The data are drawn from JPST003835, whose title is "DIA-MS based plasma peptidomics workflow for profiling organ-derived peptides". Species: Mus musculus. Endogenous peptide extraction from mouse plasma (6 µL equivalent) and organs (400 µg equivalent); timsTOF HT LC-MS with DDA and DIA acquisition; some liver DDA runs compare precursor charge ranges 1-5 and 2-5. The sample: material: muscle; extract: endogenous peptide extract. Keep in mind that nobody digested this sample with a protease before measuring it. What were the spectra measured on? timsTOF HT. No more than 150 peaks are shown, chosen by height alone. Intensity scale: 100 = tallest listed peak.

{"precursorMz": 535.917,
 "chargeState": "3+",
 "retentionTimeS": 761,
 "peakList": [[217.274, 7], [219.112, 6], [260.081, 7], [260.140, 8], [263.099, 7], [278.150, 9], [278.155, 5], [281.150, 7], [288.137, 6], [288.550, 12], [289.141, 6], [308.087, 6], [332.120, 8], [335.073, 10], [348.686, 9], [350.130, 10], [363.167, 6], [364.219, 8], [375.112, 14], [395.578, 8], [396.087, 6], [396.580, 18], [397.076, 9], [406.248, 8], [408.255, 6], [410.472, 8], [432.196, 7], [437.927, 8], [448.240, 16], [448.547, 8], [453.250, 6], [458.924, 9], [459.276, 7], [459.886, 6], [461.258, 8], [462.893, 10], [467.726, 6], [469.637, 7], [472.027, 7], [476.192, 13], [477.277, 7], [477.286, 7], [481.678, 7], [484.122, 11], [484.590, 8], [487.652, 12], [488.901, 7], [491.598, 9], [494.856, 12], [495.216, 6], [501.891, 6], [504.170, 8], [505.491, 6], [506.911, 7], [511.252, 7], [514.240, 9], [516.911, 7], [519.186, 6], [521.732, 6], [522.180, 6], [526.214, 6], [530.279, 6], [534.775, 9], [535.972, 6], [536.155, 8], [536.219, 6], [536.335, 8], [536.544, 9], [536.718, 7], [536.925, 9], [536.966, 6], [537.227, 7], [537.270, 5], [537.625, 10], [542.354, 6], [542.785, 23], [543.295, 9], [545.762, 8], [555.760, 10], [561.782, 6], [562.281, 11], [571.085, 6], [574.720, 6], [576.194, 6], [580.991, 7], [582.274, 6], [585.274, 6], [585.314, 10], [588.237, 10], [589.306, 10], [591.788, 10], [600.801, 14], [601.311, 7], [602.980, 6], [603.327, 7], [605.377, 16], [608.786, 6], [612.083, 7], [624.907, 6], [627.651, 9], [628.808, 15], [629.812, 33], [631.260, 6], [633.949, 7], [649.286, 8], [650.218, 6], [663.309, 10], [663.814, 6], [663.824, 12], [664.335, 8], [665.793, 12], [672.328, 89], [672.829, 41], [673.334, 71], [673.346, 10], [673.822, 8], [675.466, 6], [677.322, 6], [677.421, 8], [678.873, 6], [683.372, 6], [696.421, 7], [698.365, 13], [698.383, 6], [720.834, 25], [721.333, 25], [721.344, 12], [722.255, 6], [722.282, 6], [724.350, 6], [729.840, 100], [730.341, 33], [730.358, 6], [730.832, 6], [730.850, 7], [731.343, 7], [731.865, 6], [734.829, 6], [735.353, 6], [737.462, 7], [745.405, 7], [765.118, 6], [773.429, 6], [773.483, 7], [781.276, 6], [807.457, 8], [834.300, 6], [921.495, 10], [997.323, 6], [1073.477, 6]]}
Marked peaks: 278.150 [y_2 +MK] | 406.248 [y_3 +K] | 477.286 [y_4 +A] | 605.377 [y_5 +K] | 807.457 [y_7 +MA] | 921.495 [y_8 +N] | 461.258 [y_8^2] | 542.785 [y_9^2 +Y] | 628.808 [y_11^2 +GD] | 672.328 [y_12^2 +S] | 729.840 [y_13^2 +D] | 263.099 [b_2 +FD] | 350.130 [b_3 +S] | 522.180 [b_5 +GD] | 260.140 [y_2-H2O] | 459.276 [y_4-H2O] | 591.788 [y_10-NH3^2] | 663.309 [y_12-H2O^2] | 663.824 [y_12-NH3^2] | 720.834 [y_13-H2O^2] | 721.333 [y_13-NH3^2] | 332.120 [b_3-H2O] | 504.170 [b_5-H2O] | 781.276 [b_7-H2O] | 375.112 [DSGD internal] | 663.814 [y_12-H2O^2 isotope] | 672.829 [y_12^2 isotope] | 730.341 [y_13^2 isotope]
Rank 1: FDSGDYNMAKAKMK (confidence 0.99)
Modified residues: none | Calculated mass: 1604.7327 Da | Matched intensity: 34% | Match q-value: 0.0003 | Neutral mass: 1604.729 Da